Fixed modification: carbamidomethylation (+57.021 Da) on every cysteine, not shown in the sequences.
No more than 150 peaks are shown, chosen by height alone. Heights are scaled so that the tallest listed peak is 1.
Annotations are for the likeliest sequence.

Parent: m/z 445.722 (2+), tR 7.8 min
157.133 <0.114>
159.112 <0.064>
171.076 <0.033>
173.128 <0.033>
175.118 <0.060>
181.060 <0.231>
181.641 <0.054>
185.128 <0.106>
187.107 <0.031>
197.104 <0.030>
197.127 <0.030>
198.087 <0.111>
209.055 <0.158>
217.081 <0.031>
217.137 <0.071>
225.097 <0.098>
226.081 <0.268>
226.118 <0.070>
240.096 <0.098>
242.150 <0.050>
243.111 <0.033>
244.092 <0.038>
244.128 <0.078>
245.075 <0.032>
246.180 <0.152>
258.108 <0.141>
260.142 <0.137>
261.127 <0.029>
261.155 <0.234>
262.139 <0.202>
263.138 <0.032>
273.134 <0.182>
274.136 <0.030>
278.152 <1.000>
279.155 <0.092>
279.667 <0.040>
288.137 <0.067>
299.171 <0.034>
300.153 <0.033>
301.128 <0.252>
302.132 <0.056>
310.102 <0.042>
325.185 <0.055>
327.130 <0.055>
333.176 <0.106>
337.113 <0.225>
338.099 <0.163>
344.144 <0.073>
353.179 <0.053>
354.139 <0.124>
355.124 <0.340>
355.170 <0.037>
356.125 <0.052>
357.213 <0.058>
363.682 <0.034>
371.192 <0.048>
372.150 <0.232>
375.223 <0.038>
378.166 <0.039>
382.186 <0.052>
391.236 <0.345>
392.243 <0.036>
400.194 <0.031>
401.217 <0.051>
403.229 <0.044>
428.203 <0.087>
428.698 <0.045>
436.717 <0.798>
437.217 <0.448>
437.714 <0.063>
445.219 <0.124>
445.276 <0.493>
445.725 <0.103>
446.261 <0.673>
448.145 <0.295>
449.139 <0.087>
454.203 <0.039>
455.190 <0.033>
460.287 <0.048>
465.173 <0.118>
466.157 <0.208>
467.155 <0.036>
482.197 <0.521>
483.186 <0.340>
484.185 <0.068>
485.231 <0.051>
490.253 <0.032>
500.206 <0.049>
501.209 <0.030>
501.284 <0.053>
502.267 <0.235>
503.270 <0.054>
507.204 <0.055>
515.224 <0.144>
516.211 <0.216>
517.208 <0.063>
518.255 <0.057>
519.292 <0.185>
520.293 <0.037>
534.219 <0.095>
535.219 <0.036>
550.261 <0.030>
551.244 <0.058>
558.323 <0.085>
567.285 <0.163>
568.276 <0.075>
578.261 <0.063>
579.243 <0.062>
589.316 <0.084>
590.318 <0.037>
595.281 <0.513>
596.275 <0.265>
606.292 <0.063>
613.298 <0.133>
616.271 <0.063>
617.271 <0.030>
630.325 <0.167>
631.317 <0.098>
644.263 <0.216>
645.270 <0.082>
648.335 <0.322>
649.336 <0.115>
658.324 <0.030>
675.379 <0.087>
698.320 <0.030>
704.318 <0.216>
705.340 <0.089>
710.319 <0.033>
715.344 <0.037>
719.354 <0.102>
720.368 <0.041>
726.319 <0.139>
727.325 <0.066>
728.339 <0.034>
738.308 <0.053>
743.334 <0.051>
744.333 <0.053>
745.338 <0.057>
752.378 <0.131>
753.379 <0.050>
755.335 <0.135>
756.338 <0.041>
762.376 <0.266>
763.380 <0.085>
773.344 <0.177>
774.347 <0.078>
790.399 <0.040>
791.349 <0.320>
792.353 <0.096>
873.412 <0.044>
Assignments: 278.152 (y2 +MK) | 391.236 (y3 +I) | 519.292 (y4 +Q) | 648.335 (y5 +E) | 762.376 (y6 +N) | 243.111 (b2 +QN) | 372.150 (b3 +E) | 500.206 (b4 +Q) | 613.298 (b5 +I) | 744.333 (b6 +M) | 260.142 (y2-H2O) | 261.127 (y2-NH3) | 501.284 (y4-H2O) | 502.267 (y4-NH3) | 630.325 (y5-H2O) | 631.317 (y5-NH3) | 225.097 (b2-H2O) | 226.081 (b2-NH3) | 354.139 (b3-H2O) | 355.124 (b3-NH3) | 482.197 (b4-H2O) | 483.186 (b4-NH3) | 595.281 (b5-H2O) | 726.319 (b6-H2O) | 436.717 (precursor-H2O++) | 445.725 (precursor++) | 240.096 (int. EQ-H2O) | 242.150 (int. QI) | 244.092 (int. NE) | 258.108 (int. EQ) | 353.179 (int. EQI-H2O) | 371.192 (int. EQI) | 485.231 (int. NEQI) | 279.155 (y2 iso1) | 356.125 (b3-NH3 iso1) | 392.243 (y3 iso1) | 437.217 (precursor-H2O++ iso1) | 437.714 (precursor-H2O++ iso2) | 484.185 (b4-NH3 iso1) | 501.209 (b4 iso1) | 503.270 (y4-NH3 iso1) | 520.293 (y4 iso1) | 649.336 (y5 iso1) | 727.325 (b6-H2O iso1) | 763.380 (y6 iso1)
Sequence: QNEQIMK, near certain, 99%
PTMs: none; Matched intensity: 45%; Backbone bonds with an ion: 6 of 6; Protein match: Protein DOP1 (DOP1, Q03921); Position in protein: 444-450; Protein's organism: Saccharomyces cerevisiae; Precursor neutral mass: 889.429 Da; Residues whose order the peaks leave open: none
Another precursor seems to contribute: VSGEDVER, charge 2, m/z 445.71; its peaks: 175.118 (y1) | 187.107 (b2) | 244.128 (b3) | 403.229 (y3) | 518.255 (y4) | 704.318 (y6) | 791.349 (y7)

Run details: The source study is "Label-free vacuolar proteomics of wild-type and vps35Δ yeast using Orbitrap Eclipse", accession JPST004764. Material from Saccharomyces cerevisiae was analysed. Proteolytic enzyme: trypsin. Run on Orbitrap Eclipse, fragmented with HCD.